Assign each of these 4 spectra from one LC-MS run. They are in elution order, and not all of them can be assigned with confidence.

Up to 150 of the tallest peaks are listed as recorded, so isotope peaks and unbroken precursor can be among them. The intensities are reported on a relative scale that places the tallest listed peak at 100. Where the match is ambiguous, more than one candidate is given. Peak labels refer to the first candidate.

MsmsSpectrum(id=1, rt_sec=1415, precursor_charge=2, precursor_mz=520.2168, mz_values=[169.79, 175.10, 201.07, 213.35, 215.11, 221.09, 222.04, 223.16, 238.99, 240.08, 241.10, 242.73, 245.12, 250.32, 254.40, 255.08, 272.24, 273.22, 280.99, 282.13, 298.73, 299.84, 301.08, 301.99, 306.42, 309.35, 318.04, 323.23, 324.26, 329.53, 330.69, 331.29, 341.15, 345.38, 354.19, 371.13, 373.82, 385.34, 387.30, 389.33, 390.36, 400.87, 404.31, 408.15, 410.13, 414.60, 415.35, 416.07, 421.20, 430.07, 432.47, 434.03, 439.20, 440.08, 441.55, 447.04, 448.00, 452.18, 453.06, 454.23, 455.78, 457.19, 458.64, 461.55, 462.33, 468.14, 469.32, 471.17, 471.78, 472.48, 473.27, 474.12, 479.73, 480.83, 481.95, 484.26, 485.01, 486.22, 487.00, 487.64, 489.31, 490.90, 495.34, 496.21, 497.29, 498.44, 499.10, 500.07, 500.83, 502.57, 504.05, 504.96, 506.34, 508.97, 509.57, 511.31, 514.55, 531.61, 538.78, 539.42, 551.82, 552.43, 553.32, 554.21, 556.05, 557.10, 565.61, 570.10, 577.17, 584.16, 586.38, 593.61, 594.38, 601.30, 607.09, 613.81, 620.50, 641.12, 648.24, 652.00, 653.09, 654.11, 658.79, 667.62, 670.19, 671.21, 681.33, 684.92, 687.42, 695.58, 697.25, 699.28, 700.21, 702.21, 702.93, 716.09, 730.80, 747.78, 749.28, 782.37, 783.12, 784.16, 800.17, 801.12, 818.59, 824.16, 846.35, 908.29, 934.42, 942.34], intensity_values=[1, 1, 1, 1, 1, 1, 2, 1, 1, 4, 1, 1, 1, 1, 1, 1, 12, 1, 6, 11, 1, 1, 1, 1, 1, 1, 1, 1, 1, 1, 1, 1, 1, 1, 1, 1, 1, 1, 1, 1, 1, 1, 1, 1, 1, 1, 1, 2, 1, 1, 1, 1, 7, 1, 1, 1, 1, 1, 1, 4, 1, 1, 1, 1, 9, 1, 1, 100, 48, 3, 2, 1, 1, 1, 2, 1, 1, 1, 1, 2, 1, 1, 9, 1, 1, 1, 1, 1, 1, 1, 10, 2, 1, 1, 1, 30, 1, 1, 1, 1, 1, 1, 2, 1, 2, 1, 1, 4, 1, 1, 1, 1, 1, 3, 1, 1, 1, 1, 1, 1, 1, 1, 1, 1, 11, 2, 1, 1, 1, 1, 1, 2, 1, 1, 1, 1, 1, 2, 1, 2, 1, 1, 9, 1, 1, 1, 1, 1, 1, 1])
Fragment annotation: 272.24 (y2 +PR), 439.20 (y3 +S[Phospho]), 570.10 (y4 +M), 800.17 (y6 +TE), 240.08 (b2 +[Gln->pyro-Glu]-QK), 670.19 (b6-98), 471.17 (precursor-98^2), 511.31 (precursor-18^2), 440.08 (y3 isotope), 671.21 (b6-98 isotope), 801.12 (y6 isotope)
Interpretation: [Gln->pyro-Glu]-QKTEMS[Phospho]PR (90%)
Modified residues: cyclisation to pyroglutamate on the N-terminus and phosphorylation on S6
Elemental formula: C39H67N12O17PS
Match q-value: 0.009
Order taken from the database: Q1-K2, T3-E4, P7-R8

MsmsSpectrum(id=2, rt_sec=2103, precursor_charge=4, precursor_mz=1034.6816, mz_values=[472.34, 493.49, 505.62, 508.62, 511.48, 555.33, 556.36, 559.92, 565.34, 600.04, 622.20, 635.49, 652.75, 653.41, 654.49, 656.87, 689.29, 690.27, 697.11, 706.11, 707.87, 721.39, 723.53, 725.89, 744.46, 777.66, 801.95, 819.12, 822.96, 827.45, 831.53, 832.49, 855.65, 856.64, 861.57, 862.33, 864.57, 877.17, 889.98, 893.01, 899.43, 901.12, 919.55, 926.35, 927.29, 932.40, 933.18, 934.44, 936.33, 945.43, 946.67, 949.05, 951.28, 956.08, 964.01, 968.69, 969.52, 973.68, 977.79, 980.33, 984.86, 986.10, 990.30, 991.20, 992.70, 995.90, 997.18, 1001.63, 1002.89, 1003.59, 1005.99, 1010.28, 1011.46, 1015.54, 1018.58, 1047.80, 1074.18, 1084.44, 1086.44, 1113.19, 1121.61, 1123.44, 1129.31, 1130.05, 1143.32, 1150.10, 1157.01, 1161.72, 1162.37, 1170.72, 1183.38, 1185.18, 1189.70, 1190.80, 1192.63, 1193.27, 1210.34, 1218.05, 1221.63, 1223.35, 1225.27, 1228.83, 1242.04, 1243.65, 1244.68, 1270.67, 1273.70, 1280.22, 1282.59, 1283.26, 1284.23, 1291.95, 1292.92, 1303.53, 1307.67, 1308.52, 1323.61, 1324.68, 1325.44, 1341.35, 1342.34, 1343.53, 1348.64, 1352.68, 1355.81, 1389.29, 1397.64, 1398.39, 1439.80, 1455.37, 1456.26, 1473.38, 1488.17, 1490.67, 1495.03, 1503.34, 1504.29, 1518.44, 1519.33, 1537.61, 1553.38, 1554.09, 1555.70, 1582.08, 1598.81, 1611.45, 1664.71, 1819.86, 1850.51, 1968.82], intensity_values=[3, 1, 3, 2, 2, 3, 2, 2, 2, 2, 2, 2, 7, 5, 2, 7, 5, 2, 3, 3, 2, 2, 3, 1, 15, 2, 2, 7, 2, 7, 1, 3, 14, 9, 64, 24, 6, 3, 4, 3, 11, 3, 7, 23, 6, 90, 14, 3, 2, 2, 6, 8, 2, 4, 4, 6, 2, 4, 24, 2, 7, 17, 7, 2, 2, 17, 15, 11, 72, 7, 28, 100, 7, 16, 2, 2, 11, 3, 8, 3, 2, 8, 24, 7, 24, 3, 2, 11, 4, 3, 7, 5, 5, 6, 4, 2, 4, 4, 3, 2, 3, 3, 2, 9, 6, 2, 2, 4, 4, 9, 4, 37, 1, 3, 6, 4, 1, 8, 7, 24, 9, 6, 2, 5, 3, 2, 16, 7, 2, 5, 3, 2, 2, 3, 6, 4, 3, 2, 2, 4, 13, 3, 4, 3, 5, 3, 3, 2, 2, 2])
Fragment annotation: no assignments
Interpretation: no reliable match

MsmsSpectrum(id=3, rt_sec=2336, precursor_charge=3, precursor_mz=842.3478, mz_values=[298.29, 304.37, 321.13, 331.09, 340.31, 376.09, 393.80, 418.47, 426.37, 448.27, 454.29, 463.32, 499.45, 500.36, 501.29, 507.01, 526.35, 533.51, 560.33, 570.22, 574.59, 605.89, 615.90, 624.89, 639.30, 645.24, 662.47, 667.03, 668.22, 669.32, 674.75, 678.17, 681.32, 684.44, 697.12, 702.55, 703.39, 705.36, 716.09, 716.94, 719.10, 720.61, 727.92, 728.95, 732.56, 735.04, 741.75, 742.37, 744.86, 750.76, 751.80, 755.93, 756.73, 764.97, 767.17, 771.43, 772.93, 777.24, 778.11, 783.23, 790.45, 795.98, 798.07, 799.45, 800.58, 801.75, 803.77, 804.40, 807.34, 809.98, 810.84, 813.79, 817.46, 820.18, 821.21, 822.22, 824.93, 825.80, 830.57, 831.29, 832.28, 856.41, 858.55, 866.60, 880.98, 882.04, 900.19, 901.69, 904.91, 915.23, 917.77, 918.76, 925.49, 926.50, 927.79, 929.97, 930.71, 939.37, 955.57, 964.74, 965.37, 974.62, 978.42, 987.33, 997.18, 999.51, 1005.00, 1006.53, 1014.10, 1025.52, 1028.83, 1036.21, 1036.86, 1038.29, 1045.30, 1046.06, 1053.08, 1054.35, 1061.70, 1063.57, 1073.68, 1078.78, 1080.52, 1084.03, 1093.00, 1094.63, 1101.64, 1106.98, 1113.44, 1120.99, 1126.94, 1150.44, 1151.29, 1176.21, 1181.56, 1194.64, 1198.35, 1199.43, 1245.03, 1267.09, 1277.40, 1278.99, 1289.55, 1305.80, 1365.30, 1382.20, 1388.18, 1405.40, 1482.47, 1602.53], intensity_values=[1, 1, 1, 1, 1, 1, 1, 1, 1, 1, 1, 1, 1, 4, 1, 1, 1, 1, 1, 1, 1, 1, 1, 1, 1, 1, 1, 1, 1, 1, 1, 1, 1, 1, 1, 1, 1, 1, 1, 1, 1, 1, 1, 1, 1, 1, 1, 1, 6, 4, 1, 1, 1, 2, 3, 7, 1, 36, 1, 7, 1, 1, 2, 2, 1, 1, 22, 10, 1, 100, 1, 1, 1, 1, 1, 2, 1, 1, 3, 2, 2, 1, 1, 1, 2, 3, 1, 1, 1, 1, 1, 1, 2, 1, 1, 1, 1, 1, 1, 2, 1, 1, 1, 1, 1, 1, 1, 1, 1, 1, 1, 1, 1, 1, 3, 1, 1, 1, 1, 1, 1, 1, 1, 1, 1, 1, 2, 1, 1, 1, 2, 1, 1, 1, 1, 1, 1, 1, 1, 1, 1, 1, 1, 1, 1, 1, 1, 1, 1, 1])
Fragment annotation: no assignments
Interpretation: no confident match

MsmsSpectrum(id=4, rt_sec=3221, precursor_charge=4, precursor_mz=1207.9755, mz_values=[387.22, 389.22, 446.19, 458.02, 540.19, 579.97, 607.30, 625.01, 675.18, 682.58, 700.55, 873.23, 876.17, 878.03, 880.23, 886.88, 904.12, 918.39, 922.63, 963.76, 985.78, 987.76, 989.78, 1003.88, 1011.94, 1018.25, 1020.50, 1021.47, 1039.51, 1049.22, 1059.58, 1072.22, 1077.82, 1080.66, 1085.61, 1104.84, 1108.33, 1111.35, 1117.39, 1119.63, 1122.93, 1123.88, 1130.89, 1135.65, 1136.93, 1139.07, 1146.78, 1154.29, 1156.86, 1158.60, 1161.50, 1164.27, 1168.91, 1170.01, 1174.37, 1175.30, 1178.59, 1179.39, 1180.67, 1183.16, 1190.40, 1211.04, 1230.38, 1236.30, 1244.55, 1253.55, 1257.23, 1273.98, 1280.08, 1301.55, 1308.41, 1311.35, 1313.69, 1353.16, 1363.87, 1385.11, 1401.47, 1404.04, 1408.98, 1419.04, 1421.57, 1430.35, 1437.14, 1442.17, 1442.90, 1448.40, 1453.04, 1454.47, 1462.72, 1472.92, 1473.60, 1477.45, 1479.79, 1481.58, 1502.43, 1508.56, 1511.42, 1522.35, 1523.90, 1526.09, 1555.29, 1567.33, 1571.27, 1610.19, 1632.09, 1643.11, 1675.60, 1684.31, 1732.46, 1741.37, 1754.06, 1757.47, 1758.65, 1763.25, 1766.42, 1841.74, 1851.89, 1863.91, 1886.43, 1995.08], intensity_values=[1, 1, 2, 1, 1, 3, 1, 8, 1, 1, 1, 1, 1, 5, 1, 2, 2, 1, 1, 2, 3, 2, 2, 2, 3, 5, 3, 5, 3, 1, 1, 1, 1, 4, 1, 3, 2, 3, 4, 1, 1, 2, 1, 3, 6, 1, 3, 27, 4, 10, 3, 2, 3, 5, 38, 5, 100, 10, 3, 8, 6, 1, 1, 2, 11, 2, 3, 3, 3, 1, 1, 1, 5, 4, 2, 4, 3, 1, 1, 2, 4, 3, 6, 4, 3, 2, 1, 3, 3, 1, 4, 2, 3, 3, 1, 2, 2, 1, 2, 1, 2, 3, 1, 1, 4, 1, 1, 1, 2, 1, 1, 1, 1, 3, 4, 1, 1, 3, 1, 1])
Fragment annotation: no assignments
Interpretation: none found

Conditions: Taxon: Mus musculus. Sample details: run type: fraction series; material: testis; extract: phosphopeptides, SCX-IMAC enrichment; fraction: 11. Protein digestion was performed with trypsin. The spectra come from LTQ Orbitrap, and fragmentation was by CID. Fragment masses are of low resolution, good to about 0.5 m/z.